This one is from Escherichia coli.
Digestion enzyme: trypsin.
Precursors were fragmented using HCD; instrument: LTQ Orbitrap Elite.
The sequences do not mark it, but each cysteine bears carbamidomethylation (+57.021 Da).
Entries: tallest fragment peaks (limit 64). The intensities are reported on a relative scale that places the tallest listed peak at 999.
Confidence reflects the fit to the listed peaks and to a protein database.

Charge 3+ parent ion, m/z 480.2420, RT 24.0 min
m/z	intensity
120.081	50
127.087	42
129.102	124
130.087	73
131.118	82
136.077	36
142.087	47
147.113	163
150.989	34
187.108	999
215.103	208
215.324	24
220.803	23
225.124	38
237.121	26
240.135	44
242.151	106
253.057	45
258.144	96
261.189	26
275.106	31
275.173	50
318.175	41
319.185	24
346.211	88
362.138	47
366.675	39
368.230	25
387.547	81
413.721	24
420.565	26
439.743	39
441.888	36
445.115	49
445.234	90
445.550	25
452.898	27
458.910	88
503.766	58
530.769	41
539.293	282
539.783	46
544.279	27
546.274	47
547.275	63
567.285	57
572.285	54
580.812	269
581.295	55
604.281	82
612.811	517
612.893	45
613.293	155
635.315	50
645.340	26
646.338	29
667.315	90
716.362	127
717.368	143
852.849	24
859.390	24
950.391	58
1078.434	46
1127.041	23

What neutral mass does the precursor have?
Subtract 1.00728 from the m/z and multiply the result by 3: 1437.704 Da.

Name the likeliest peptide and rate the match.
- DVM[+15.9949]AQRQTFAQK	0.99

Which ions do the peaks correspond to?
187.108 = a(2); 612.811 = y(10) 2+; 539.293 = y(9) 2+; 580.812 = y(10)-CH4SO 2+; 215.103 = b(2); 147.113 = y(1); 129.102 = y(1)-H2O; 258.144 = y(2)-NH3; 346.211 = y(3); 458.910 = precursor-CH4SO 3+; 130.087 = y(1)-NH3; 503.766 = y(8) 2+; 275.173 = y(2); 120.081 = immonium F; 362.138 = b(3); 439.743 = y(7) 2+

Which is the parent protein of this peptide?
Chaperone protein Skp (skp, P0AEU9), residues 86 to 97.